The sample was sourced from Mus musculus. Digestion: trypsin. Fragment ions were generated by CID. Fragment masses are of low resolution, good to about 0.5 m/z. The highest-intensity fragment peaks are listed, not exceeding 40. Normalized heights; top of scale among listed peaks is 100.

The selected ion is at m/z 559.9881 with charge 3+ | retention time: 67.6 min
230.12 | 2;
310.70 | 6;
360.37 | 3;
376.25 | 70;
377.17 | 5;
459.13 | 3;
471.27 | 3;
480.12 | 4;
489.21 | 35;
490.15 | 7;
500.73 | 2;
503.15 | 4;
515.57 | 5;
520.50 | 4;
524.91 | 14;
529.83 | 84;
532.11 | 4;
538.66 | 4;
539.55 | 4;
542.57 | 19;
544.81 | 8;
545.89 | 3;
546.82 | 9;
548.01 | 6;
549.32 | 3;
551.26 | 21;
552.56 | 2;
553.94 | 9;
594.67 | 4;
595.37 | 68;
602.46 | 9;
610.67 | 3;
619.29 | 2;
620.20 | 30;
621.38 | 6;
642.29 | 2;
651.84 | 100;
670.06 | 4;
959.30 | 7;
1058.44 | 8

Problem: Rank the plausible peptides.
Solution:
- (+229.16)-EIVADSDVMLK(+229.16), 99%

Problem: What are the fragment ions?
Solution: 651.84 [b10++], 529.83 [b8++], 376.25 [y1+], 595.37 [b9++], 489.21 [y2+], 620.20 [y3+], 602.46 [y3-H2O+], 1058.44 [b8+], 959.30 [b7+], 490.15 [y2+ isotope], 310.70 [y3++], 621.38 [y3+ isotope], 377.17 [y1+ isotope], 480.12 [b7++], 642.29 [b4+]

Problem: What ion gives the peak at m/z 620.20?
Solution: m/z 620.20 represents y3+, namely the last 3 residues (MLK), charge 1+.

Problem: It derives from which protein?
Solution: Cytosolic 5'-nucleotidase 3A (Nt5c3a, Q9D020), residues 167 to 177; the same sequence is also encoded elsewhere (other genes: 1).

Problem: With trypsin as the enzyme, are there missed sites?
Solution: No missed sites.